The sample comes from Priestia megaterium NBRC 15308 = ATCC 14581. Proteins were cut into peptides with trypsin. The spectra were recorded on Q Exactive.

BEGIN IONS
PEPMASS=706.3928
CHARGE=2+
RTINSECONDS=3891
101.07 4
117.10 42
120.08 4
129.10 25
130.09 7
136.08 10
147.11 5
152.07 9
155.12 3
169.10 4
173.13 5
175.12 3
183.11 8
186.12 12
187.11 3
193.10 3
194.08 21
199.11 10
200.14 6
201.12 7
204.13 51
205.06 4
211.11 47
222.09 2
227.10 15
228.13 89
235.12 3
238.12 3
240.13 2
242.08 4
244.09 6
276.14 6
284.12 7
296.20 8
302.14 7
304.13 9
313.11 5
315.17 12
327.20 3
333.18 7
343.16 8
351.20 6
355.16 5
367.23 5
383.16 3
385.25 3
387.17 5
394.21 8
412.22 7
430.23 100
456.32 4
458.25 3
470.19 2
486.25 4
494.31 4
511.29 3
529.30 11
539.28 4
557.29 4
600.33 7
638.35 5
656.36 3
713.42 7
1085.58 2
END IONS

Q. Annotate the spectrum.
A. 147.11 y1 +K, 204.13 y2 +G, 333.18 y3 +E, 430.23 y4 +P, 529.30 y5 +V, 600.33 y6 +A, 713.42 y7 +L, 1085.58 y11, 228.13 b2 +VQ, 327.20 b3 +V, 129.10 y1-H2O, 130.09 y1-NH3, 186.12 y2-H2O, 187.11 y2-NH3, 315.17 y3-H2O, 412.22 y4-H2O, 511.29 y5-H2O, 211.11 b2-NH3, 200.14 a2, 173.13 int(SL-CO), 183.11 int(SL-H2O), 199.11 int(PE-CO), 201.12 int(SL), 227.10 int(PE), 284.12 int(PEG), 385.25 int(SLLA), 101.07 imm Q

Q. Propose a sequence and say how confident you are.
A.
1) VQVGDSLLAVPEGK - near certain

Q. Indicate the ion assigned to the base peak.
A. The peak at m/z 430.23 is the ion y4, which here means the last 4 residues (PEGK), charge 1+.

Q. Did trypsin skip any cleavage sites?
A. No missed cleavages.